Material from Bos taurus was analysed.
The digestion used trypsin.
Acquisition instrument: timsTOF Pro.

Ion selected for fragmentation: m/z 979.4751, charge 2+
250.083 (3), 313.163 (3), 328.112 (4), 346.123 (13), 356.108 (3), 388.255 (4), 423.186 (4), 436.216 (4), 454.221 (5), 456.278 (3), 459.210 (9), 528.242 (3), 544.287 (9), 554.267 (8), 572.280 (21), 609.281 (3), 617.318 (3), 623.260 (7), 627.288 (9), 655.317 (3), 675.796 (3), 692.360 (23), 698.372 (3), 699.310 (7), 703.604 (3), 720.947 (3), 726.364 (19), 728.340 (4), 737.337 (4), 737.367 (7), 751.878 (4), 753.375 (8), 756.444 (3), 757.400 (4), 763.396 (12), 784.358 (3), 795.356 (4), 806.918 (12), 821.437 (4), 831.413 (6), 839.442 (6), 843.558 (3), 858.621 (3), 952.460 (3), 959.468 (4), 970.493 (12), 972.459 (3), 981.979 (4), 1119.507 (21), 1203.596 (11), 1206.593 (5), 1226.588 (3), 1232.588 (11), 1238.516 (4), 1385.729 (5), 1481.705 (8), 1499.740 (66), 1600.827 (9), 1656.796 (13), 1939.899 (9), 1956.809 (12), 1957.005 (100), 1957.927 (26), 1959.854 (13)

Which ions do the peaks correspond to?
y3 +LQK at 388.255; y5 +DN at 617.318; y7 +DV at 831.413; y8 +Q at 959.468; y9 +C[+57.0215] at 1119.507; y10 +I at 1232.588; y13 +PAV at 1499.740; y14^2 +L at 806.918; b3 +DET at 346.123; b4 +L at 459.210; b6 +PA at 627.288; b7 +V at 726.364; b8 +I at 839.442; y6-H2O at 698.372; b3-H2O at 328.112; b6-H2O at 609.281; b8-H2O at 821.437

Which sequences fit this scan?
1) DETLPAVIC[+57.0215]QDVDNLQK | high

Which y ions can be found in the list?
y3, y5, y7, y8, y9, y10, y13 and y14.

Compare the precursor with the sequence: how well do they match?
Calculated m/z: 979.4804; error: -5.4 ppm.

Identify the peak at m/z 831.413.
m/z 831.413: y7, the last 7 residues (DVDNLQK), charge 1+.

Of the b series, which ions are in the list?
b3, b4, b6, b7 and b8.